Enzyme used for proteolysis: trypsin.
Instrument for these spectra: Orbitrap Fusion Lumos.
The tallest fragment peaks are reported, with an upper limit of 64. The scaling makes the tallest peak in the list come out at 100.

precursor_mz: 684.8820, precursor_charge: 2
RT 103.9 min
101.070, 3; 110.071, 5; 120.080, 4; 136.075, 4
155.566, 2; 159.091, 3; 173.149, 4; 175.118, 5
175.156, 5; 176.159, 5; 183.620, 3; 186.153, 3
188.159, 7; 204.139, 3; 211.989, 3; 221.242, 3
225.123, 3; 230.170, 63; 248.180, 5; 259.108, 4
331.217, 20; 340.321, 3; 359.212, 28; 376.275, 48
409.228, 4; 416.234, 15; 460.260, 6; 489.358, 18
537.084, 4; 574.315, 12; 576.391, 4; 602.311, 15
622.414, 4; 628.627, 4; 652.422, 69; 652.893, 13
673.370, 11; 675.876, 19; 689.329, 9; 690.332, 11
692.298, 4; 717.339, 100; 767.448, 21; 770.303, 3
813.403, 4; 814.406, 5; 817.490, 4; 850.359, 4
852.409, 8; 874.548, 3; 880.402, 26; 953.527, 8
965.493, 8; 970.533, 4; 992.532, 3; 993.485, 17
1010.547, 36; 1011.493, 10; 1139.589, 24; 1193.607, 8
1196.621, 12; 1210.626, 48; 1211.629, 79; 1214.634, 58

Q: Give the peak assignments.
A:
376.275	y1 +K(+229.16)
489.358	y2 +L
652.422	y3 +Y
767.448	y4 +D
953.527	y5 +W
1010.547	y6 +G
359.212	b1 +(+229.16)-E
416.234	b2 +G
602.311	b3 +W
717.339	b4 +D
880.402	b5 +Y
993.485	b6 +L
992.532	y6-H2O
331.217	a1
574.315	a3
852.409	a5
965.493	a6
675.876	precursor-H2O^2
136.075	imm(Y)
159.091	imm(W)
230.170	tag ion

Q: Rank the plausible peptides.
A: (+229.16)-EGWDYLK(+229.16) - firm

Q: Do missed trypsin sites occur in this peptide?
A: Missed sites: 0.

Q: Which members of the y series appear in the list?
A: y1, y2, y3, y4, y5 and y6.